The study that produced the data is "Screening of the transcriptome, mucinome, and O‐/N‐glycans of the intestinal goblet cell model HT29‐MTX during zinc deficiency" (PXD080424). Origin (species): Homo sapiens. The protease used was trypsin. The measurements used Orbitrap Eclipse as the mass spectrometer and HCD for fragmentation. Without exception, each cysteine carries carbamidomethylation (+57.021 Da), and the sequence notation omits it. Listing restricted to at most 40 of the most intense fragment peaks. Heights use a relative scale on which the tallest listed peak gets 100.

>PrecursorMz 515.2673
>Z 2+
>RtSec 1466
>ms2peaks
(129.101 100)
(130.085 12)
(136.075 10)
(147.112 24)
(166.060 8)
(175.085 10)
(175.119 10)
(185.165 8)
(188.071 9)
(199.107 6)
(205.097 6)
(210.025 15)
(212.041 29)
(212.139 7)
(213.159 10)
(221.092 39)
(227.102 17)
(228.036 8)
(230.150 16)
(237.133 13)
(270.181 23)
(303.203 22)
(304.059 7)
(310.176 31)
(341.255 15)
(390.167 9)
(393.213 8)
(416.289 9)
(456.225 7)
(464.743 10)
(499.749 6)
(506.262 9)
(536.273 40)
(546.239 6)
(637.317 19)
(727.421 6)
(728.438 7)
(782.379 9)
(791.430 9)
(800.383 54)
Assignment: TKYTPEYK - 0.99
Chemical formula: C48H72N10O15 | Calculated monoisotopic mass: 1028.5179 Da | Precursor error: +2.1 ppm | Precursor neutral mass: 1028.520 Da | Order not shown by the fragments: P5-E6
Fragment assignments:
y1-H2O: 129.101
y1-NH3: 130.085
Imm-Y: 136.075
y1: 147.112
b2-H2O: 212.139
b2: 230.150
y2: 310.176
PEY internal: 390.167
b3: 393.213
y7-NH3^2: 456.225
y7^2: 464.743
parent-H2O^2: 506.262
y4: 536.273
y5: 637.317
y6-H2O: 782.379
y6: 800.383